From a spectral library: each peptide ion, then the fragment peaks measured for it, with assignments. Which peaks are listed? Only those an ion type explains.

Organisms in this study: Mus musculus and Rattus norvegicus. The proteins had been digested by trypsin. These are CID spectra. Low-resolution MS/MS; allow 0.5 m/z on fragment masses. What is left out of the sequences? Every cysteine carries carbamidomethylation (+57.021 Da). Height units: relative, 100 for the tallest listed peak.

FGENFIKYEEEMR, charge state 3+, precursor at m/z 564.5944
175.07 3 y1
205.10 6 b2
306.07 12 y2 or a3
428.78 3 y6^2
435.15 10 y3
448.19 3 b4
492.84 25 y7^2
622.87 21 y9^2
679.87 45 y10^2
693.35 11 y5
708.40 7 b6
735.48 22 y11-18^2
744.40 45 y11^2
764.14 12 y12-18^2 or y12-17^2
772.96 100 y12^2
856.30 18 y6
984.39 3 y7
Est. probability: 99%

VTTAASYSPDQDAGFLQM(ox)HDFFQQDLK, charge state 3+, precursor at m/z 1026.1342
426.27 3 b5-18
694.36 3 b7
763.37 3 b8-18
857.12 3 y13^2
925.47 3 y7
953.61 19 y25-18^3
978.60 6 y16^2
1139.82 8 y19-18^2 or y19-17^2
1148.76 100 y19^2
1150.17 2 b21^2
1192.30 97 y20^2
1273.94 43 y21^2
1308.51 10 y22-18^2 or y22-17^2
1317.41 80 y22^2
1352.92 31 y23^2
1438.99 14 y25^2
Est. probability: 99%

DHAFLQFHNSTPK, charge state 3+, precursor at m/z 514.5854
226.21 6 y2-18
227.21 13 y2-17
235.09 10 b2-18
253.09 34 b2
306.15 9 b3-18
324.17 14 b3
342.32 16 y6^2
432.31 7 y4
453.22 18 b4-18
476.38 43 y12^3
536.47 16 y9^2
546.33 29 y5
547.35 11 y5 M+1
584.40 8 b5
610.01 50 y10^2
636.48 16 y11-18^2
645.53 100 y11^2
650.03 10 b11^2
683.39 19 y6
684.41 7 y6 M+1
712.37 8 b6
830.45 19 y7
958.53 7 y8
Est. probability: 99%

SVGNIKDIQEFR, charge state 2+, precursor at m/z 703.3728
322.19 36 y2
358.21 8 b4
443.35 6 a5
451.32 8 y3
453.39 5 b5-18
454.28 9 b5-17
468.28 10 y7^2
471.27 10 b5
524.97 6 y8^2
579.34 23 y4
581.89 13 y9^2
599.33 5 b6
610.37 78 y10^2
714.36 11 b7
807.45 95 y6
808.44 13 y6 M+1
827.53 6 b8
935.52 100 y7
936.51 14 y7 M+1
1048.57 34 y8
1049.54 7 y8 M+1
1084.53 15 b10
1219.65 13 y10
1220.69 5 y10 M+1
1231.67 6 b11
Est. probability: 99%